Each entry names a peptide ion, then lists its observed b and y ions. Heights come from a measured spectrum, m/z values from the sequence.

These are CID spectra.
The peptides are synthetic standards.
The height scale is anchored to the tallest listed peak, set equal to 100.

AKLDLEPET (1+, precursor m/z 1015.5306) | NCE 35
<peaks>
mz 670.377; ab 100; label b6
mz 896.472; ab 22; label b8
mz 428.250; ab 7; label b4
mz 541.334; ab 6; label b5
mz 346.161; ab 5; label y3
mz 767.430; ab 3; label b7
mz 816.399; ab 2; label y7
mz 313.223; ab 1; label b3
</peaks>

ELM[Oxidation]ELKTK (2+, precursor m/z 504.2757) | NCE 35
<peaks>
mz 618.382; ab 100; label y5
mz 439.754; ab 62; label y7²⁺
mz 765.417; ab 62; label y6
mz 383.212; ab 57; label y6²⁺
mz 489.340; ab 52; label y4
mz 376.255; ab 48; label y3
mz 390.169; ab 43; label b3
mz 248.160; ab 38; label y2
mz 861.439; ab 24; label b7
mz 243.134; ab 19; label b2
mz 632.296; ab 19; label b5
mz 309.695; ab 14; label y5²⁺
mz 878.502; ab 14; label y7
mz 431.223; ab 5; label b7²⁺
mz 519.212; ab 5; label b4
</peaks>

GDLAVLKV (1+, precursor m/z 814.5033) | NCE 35
<peaks>
mz 642.455; ab 100; label y6
mz 569.329; ab 94; label b6
mz 456.245; ab 73; label b5
mz 357.177; ab 25; label b4
mz 359.265; ab 24; label y3
mz 697.424; ab 15; label b7
mz 286.140; ab 10; label b3
mz 458.334; ab 10; label y4
mz 246.181; ab 6; label y2
mz 529.371; ab 5; label y5
</peaks>

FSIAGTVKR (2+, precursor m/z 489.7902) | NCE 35
<peaks>
mz 631.389; ab 100; label y6
mz 560.352; ab 99; label y5
mz 372.740; ab 82; label y7²⁺
mz 416.256; ab 37; label y8²⁺
mz 744.473; ab 28; label y7
mz 175.119; ab 16; label y1
mz 235.108; ab 15; label b2
mz 316.198; ab 14; label y6²⁺
mz 503.330; ab 13; label y4
mz 419.229; ab 12; label b4
mz 348.192; ab 11; label b3
mz 402.282; ab 11; label y3
mz 303.214; ab 8; label y2
mz 831.505; ab 5; label y8
mz 280.679; ab 4; label y5²⁺
mz 476.250; ab 3; label b5
mz 577.298; ab 2; label b6
mz 804.461; ab 2; label b8
mz 252.169; ab 1; label y4²⁺
mz 676.366; ab 1; label b7
</peaks>

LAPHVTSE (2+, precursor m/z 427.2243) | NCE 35
<peaks>
mz 669.320; ab 100; label y6
mz 185.128; ab 31; label b2
mz 235.092; ab 15; label y2
mz 335.164; ab 14; label y6²⁺
mz 619.356; ab 14; label b6
mz 706.388; ab 12; label b7
mz 148.060; ab 8; label y1
mz 336.140; ab 8; label y3
mz 419.240; ab 8; label b4
mz 518.309; ab 8; label b5
mz 353.698; ab 5; label b7²⁺
mz 370.682; ab 4; label y7²⁺
mz 740.357; ab 4; label y7
mz 435.209; ab 3; label y4
</peaks>

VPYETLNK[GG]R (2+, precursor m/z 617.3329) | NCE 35
<peaks>
mz 567.799; ab 100; label y8²⁺
mz 745.432; ab 24; label y5
mz 874.474; ab 16; label y6
mz 1037.537; ab 16; label y7
mz 531.300; ab 13; label y3
mz 519.272; ab 12; label y7²⁺
mz 644.384; ab 10; label y4
mz 489.234; ab 7; label b4
mz 417.257; ab 4; label y2
mz 590.282; ab 3; label b5
mz 197.128; ab 2; label b2
mz 360.192; ab 2; label b3
mz 703.366; ab 2; label b6
mz 1134.590; ab 2; label y8
mz 817.409; ab 1; label b7
mz 1059.547; ab 1; label b8
</peaks>

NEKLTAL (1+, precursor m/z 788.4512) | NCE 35
<peaks>
mz 657.357; ab 100; label b6
mz 485.272; ab 54; label b4
mz 586.320; ab 43; label b5
mz 545.366; ab 24; label y5
mz 372.188; ab 11; label b3
mz 674.408; ab 4; label y6
mz 244.093; ab 3; label b2
</peaks>

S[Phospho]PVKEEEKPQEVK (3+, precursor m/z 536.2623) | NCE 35
<peaks>
mz 504.226; ab 100; label b8²⁺
mz 246.181; ab 15; label y2
mz 622.330; ab 12; label y10²⁺
mz 429.240; ab 11; label y7²⁺
mz 600.335; ab 11; label y5
mz 681.303; ab 9; label b11²⁺
mz 671.864; ab 7; label y11²⁺
mz 750.307; ab 3; label b6
mz 300.671; ab 2; label y5²⁺
mz 558.283; ab 2; label y9²⁺
mz 730.837; ab 2; label b12²⁺
mz 364.127; ab 1; label b3
mz 364.719; ab 1; label y6²⁺
mz 493.761; ab 1; label y8²⁺
mz 879.350; ab 1; label b7
</peaks>

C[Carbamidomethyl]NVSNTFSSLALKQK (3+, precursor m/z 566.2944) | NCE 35
<peaks>
mz 662.367; ab 100; label y12²⁺
mz 711.901; ab 92; label y13²⁺
mz 275.081; ab 14; label b2
mz 618.851; ab 13; label y11²⁺
mz 768.923; ab 12; label y14²⁺
mz 374.149; ab 11; label b3
mz 587.388; ab 7; label y5
mz 511.306; ab 6; label y9²⁺
mz 516.350; ab 6; label y4
mz 874.536; ab 5; label y8
mz 775.885; ab 4; label b14²⁺
mz 403.266; ab 3; label y3
mz 437.771; ab 3; label y8²⁺
mz 676.272; ab 3; label b6
mz 700.472; ab 3; label y6
mz 787.504; ab 3; label y7
mz 394.255; ab 2; label y7²⁺
mz 561.830; ab 2; label y10²⁺
mz 461.181; ab 1; label b4
</peaks>

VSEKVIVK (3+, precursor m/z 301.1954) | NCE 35
<peaks>
mz 401.755; ab 100; label y7²⁺
mz 358.239; ab 13; label y6²⁺
mz 359.265; ab 4; label y3
mz 187.108; ab 3; label b2
mz 229.670; ab 3; label y4²⁺
mz 246.181; ab 3; label y2
mz 147.113; ab 2; label y1
mz 222.626; ab 2; label b4²⁺
mz 444.245; ab 1; label b4
</peaks>

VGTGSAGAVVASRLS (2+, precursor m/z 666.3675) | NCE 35
<peaks>
mz 632.373; ab 100; label y6
mz 557.304; ab 97; label b13²⁺
mz 859.500; ab 97; label y9
mz 533.304; ab 93; label y5
mz 731.441; ab 74; label y7
mz 613.846; ab 70; label b14²⁺
mz 462.267; ab 50; label y4
mz 930.537; ab 28; label y10
mz 802.478; ab 22; label y8
mz 375.235; ab 21; label y3
mz 799.431; ab 21; label b10
mz 700.362; ab 16; label b9
mz 870.468; ab 16; label b11
mz 1113.601; ab 14; label b13
mz 1017.569; ab 13; label y11
mz 601.294; ab 11; label b8
mz 1074.590; ab 11; label y12
mz 957.500; ab 10; label b12
mz 473.235; ab 6; label b6
mz 588.323; ab 6; label y13²⁺
mz 315.166; ab 5; label b4
mz 616.833; ab 5; label y14²⁺
mz 366.224; ab 4; label y7²⁺
mz 219.134; ab 3; label y2
mz 530.257; ab 3; label b7
mz 537.799; ab 3; label y12²⁺
mz 258.145; ab 2; label b3
mz 402.198; ab 2; label b5
mz 465.772; ab 2; label y10²⁺
mz 509.288; ab 1; label y11²⁺
mz 1175.638; ab 1; label y13
</peaks>

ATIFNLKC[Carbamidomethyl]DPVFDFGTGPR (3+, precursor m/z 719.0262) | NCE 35
<peaks>
mz 896.426; ab 100; label y8
mz 935.451; ab 77; label y16²⁺
mz 546.777; ab 67; label y10²⁺
mz 861.917; ab 67; label y15²⁺
mz 749.358; ab 47; label y7
mz 684.306; ab 43; label y12²⁺
mz 487.262; ab 38; label y5
mz 634.331; ab 35; label y6
mz 788.466; ab 34; label b7
mz 991.993; ab 32; label y17²⁺
mz 547.287; ab 25; label b5
mz 630.326; ab 23; label b11²⁺
mz 1063.524; ab 20; label b9
mz 604.291; ab 19; label y11²⁺
mz 761.374; ab 18; label b13²⁺
mz 703.860; ab 17; label b12²⁺
mz 1092.547; ab 16; label y10
mz 913.943; ab 15; label b16²⁺
mz 329.193; ab 13; label y3
mz 433.245; ab 13; label b4
mz 430.241; ab 12; label y4
mz 948.497; ab 12; label b8
mz 532.266; ab 11; label b9²⁺
mz 448.717; ab 10; label y8²⁺
mz 834.908; ab 10; label b14²⁺
mz 863.419; ab 10; label b15²⁺
mz 1259.645; ab 8; label b11
mz 942.453; ab 7; label b17²⁺
mz 995.495; ab 7; label y9
mz 272.172; ab 4; label y2
mz 580.792; ab 4; label b10²⁺
mz 286.176; ab 3; label b3
mz 1207.574; ab 3; label y11
mz 394.737; ab 2; label b7²⁺
mz 660.372; ab 2; label b6
mz 1042.517; ab 2; label y18²⁺
mz 317.669; ab 1; label y6²⁺
mz 375.182; ab 1; label y7²⁺
mz 498.251; ab 1; label y9²⁺
mz 990.980; ab 1; label b18²⁺
</peaks>

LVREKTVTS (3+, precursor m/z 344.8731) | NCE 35
<peaks>
mz 332.679; ab 100; label y6²⁺
mz 464.285; ab 96; label b8²⁺
mz 460.264; ab 11; label y8²⁺
mz 306.166; ab 8; label y3
mz 413.761; ab 8; label b7²⁺
mz 106.050; ab 7; label y1
mz 410.730; ab 6; label y7²⁺
mz 185.134; ab 3; label b3²⁺
mz 207.098; ab 2; label y2
mz 213.160; ab 2; label b2
mz 407.214; ab 2; label y4
mz 313.703; ab 1; label b5²⁺
mz 369.261; ab 1; label b3
</peaks>

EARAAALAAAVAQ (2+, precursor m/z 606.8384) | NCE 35
<peaks>
mz 498.285; ab 100; label b11²⁺
mz 533.804; ab 80; label b12²⁺
mz 995.563; ab 70; label b11
mz 1066.600; ab 48; label b12
mz 448.751; ab 39; label b10²⁺
mz 896.495; ab 29; label b10
mz 218.114; ab 22; label y2
mz 825.458; ab 21; label b9
mz 754.421; ab 18; label b8
mz 683.383; ab 13; label b7
mz 459.256; ab 12; label y5
mz 570.299; ab 11; label b6
mz 413.233; ab 10; label b9²⁺
mz 530.293; ab 10; label y6
mz 388.219; ab 9; label y4
mz 317.182; ab 8; label y3
mz 643.377; ab 7; label y7
mz 542.317; ab 6; label y12²⁺
mz 499.262; ab 4; label b5
mz 201.087; ab 3; label b2
mz 506.799; ab 3; label y11²⁺
mz 714.414; ab 3; label y8
mz 785.452; ab 3; label y9
mz 428.225; ab 2; label b4
mz 856.489; ab 2; label y10
mz 357.188; ab 1; label b3
</peaks>